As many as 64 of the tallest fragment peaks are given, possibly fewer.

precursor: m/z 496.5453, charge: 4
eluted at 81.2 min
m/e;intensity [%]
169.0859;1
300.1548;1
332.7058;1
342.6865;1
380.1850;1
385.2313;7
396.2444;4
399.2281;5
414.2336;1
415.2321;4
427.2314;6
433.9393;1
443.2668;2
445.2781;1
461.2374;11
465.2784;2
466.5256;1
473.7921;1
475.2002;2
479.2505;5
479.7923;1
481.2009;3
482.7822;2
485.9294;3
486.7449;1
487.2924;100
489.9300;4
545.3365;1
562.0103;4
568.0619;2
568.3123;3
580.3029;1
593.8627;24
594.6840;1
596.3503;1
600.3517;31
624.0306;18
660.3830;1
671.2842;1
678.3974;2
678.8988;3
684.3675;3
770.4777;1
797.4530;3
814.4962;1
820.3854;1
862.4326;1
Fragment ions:
600.3517,y16+++
593.8627,y11++
624.0306,y17+++
399.2281,b7++
562.0103,y15+++
396.2444,y11+++
684.3675,b6
797.4530,b7
342.6865,b6++
660.3830,b12++
300.1548,b3
332.7058,y6++
545.3365,y10++
445.2781,y8++
433.9393,y12+++
Call: LADDRILPSLPKLIGKSF (high, 99%)
Mods: none | Precursor mass error: -2.2 ppm | Intensity explained: 36% | Protein's organism: Chlamydomonas reinhardtii | Measured neutral mass: 1982.152 Da

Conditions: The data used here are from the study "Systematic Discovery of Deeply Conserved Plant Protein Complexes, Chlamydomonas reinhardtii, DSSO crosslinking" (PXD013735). This one is from Chlamydomonas reinhardtii. Recorded for this sample: run type: fraction series; strain: UTEX 90; material: whole-cell native extract; treatment: DSSO crosslinking (0.5 mM, 1 hour); extract: size exclusion chromatography fraction of native extract; fraction: SEC fraction 19. The digest was prepared with chymotrypsin. Fragmentation by CID; spectra measured on Orbitrap Fusion Lumos.